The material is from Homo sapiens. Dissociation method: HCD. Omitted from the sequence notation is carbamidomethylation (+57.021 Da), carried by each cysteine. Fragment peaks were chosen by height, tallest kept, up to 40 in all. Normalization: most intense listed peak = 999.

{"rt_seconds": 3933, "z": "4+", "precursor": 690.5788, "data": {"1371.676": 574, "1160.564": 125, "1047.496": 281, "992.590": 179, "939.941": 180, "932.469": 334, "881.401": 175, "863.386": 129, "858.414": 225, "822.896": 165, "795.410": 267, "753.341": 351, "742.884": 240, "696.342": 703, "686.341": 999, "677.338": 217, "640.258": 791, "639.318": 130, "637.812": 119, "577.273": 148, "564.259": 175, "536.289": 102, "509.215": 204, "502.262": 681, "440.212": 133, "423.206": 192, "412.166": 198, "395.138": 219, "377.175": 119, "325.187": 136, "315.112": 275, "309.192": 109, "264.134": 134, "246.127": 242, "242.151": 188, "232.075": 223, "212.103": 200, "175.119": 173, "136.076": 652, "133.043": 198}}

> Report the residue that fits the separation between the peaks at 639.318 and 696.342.
The residue mass of glycine (G) is 57.021, which matches the gap of 57.024.

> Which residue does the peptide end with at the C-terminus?
Arginine, R.

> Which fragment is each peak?
m/z 175.119: y1
m/z 502.262: y4
m/z 639.318: y5
m/z 696.342: y6
m/z 795.410: y7
m/z 932.469: y8
m/z 1047.496: y9
m/z 637.812: y11(2+)
m/z 1371.676: y12
m/z 686.341: y12(2+)
m/z 742.884: y13(2+)
m/z 822.896: y14(2+)
m/z 858.414: y15(2+)
m/z 939.941: y16(2+)
m/z 315.112: b3
m/z 412.166: b4
m/z 509.215: b5
m/z 640.258: b6
m/z 753.341: b7
m/z 881.401: b8
m/z 677.338: y12-H2O(2+)
m/z 863.386: b8-H2O
m/z 133.043: a1
m/z 212.103: internal-PN
m/z 232.075: internal-AC
m/z 242.151: internal-IQ
m/z 325.187: internal-LPN
m/z 395.138: internal-YAC
m/z 423.206: internal-PPPM
m/z 440.212: internal-PNLD
m/z 536.289: internal-PPPMI
m/z 577.273: internal-PNLDH
m/z 136.076: immonium Y

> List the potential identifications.
CGPPPMIQYACLPNLDHVGHPTER
Conf.: 99%
Lower-ranked matches: none close